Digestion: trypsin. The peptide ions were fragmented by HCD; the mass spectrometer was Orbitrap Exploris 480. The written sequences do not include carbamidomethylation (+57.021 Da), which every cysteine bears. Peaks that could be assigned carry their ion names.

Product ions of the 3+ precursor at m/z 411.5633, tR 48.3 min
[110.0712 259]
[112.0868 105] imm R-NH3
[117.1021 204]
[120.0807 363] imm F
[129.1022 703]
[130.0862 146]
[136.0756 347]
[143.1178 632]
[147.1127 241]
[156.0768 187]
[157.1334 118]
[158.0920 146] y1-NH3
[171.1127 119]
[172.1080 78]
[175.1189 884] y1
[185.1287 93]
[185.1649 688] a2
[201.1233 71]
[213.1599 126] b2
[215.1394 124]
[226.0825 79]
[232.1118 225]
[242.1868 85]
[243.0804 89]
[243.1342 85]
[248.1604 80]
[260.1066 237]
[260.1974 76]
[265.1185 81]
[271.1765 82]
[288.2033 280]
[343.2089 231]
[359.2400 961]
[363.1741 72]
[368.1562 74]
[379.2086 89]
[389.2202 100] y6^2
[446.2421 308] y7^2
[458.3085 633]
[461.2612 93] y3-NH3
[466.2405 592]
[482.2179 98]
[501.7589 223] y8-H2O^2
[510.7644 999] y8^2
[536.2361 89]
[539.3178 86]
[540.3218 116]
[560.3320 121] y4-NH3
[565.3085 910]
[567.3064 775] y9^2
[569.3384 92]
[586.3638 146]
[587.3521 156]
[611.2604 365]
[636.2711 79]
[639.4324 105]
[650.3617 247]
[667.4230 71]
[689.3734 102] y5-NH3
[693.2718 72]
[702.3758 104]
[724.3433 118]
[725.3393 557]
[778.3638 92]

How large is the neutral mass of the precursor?
The value is 1231.668 Da, the product of (m/z − 1.00728) and 3.

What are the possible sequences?
VLENAEVFRR [confident]

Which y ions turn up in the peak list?
y1, y6, y7, y8 and y9.